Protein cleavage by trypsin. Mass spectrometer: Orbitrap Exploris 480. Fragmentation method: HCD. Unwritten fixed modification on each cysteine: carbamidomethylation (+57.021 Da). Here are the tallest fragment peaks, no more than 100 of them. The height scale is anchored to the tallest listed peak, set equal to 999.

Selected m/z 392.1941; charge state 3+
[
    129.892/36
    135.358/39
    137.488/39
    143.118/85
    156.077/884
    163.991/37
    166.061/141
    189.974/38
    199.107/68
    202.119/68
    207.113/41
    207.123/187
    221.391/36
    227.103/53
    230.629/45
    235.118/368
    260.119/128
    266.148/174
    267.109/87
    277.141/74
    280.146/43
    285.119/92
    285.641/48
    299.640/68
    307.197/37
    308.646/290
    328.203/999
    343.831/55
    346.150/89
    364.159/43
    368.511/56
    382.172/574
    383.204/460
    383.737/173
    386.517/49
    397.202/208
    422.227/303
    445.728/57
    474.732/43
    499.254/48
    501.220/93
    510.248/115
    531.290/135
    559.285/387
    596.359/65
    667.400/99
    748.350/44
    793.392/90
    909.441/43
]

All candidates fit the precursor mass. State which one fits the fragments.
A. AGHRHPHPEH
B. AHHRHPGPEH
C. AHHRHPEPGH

A fits best.

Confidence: strong, 90%
Fragment annotation: y1 (156.077) | int. PE-CO (199.107) | int. HP-CO (207.123) | int. PE (227.103) | int. HP (235.118) | y4(2+) (260.119) | y2-H2O (267.109) | b5(2+) (280.146) | y2 (285.119) | y5-H2O(2+) (299.640) | y5(2+) (308.646) | y3-H2O (364.159) | y9(3+) (368.511) | y3 (382.172) | p-NH3(3+) (386.517) | b7(2+) (397.202) | b4 (422.227) | b8(2+) (445.728) | y4-H2O (501.220) | b9(2+) (510.248) | a5 (531.290) | b5 (559.285) | b7 (793.392) | y7 (909.441)